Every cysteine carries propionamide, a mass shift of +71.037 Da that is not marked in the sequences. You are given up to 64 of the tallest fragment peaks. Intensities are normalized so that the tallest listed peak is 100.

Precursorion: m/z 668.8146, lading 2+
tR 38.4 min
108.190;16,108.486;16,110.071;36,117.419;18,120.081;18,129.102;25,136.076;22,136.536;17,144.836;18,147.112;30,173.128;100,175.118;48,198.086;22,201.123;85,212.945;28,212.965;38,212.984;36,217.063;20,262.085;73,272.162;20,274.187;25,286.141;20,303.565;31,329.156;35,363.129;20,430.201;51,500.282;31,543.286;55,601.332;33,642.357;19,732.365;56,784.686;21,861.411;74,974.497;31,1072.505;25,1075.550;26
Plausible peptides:
- M(+15.99)NTLEMTPEVR | 0.99
PTMs: oxidation on M1 | Molecular formula: C54H93N15O20S2 | Theoretical neutral mass: 1335.6163 Da | Mass error: -1.2 ppm | Explained intensity: 35% | Bonds covered: 8 of 10 | Species: Bos taurus | Residues whose order the peaks leave open: M1-N2, P8-E9
Matched peaks: 861.411 [y7], 262.085 [b2], 732.365 [y6], 175.118 [y1], 601.332 [y5], 500.282 [y4], 974.497 [y8], 1075.550 [y9], 274.187 [y2], 198.086 [b2-CH4SO], 363.129 [b3]

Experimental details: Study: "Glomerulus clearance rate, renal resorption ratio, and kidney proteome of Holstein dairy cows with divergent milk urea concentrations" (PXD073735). Organism: Bos taurus. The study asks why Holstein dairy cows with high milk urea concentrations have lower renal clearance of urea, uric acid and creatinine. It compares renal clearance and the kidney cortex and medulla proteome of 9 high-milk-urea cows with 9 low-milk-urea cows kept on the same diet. Conditions of this sample: strain: German Holstein; material: kidney cortex and medulla; medium: total mixed ration, 15% crude protein. Proteolytic enzyme: trypsin. Spectra from Q Exactive HF.